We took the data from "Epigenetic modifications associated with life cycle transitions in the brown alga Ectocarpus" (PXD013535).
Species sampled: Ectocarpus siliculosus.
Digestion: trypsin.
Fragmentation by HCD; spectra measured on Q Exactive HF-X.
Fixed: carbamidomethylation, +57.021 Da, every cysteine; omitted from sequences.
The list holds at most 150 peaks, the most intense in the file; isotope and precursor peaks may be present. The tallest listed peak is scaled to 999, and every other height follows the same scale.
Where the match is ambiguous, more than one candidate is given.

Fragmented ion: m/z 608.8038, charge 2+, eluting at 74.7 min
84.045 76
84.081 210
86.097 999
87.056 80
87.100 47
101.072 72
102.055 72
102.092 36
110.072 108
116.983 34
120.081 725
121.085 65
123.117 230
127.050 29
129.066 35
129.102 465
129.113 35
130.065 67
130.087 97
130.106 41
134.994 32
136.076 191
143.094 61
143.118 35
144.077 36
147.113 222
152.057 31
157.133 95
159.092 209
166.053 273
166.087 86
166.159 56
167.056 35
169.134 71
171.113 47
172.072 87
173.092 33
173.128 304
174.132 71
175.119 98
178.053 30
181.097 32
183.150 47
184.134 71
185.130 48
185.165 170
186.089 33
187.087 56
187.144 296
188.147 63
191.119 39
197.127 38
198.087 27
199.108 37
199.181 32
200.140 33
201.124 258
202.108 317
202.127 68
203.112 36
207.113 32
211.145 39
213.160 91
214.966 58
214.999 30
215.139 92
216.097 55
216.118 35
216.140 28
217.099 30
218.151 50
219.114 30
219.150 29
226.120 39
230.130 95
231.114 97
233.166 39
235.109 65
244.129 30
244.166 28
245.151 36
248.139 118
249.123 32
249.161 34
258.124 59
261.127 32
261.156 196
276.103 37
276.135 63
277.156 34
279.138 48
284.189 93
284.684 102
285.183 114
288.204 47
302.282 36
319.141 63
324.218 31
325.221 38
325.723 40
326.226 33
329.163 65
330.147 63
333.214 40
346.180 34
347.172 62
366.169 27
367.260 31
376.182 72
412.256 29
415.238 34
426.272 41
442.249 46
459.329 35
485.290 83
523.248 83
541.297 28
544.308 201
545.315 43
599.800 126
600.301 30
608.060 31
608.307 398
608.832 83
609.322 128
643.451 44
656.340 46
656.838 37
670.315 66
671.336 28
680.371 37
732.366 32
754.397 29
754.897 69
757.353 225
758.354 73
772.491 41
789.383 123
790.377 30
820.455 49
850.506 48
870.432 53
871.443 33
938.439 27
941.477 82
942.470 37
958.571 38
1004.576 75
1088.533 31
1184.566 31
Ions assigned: y1 at 147.113; y2 at 261.156; y3 at 376.182; y4 at 523.248; y5 at 670.315; y6 at 757.353; y7 at 870.432; y8 at 941.477; y9 at 1088.533; b2 at 276.135; b3 at 347.172; y1-H2O at 129.102; y1-NH3 at 130.087; y2-NH3 at 244.129; b2-H2O at 258.124; b3-H2O at 329.163; b3-NH3 at 330.147; b4-H2O at 442.249; b8-H2O at 938.439; a1 at 101.072; a2 at 248.139; parent-H2O(2+) at 599.800; imm Q-NH3 at 84.045; imm K-NH3 at 84.081; imm L/I at 86.097; imm N at 87.056; imm F at 120.081; imm L/I M+1 at 87.100; imm F M+1 at 121.085; parent-H2O(2+) M+1 at 600.301; y6 M+1 at 758.354; y7 M+1 at 871.443
Peptide candidates:
* QFAISFFDNK [confident]
Elemental formula: C58H81N13O16
Share of listed intensity explained: 36%
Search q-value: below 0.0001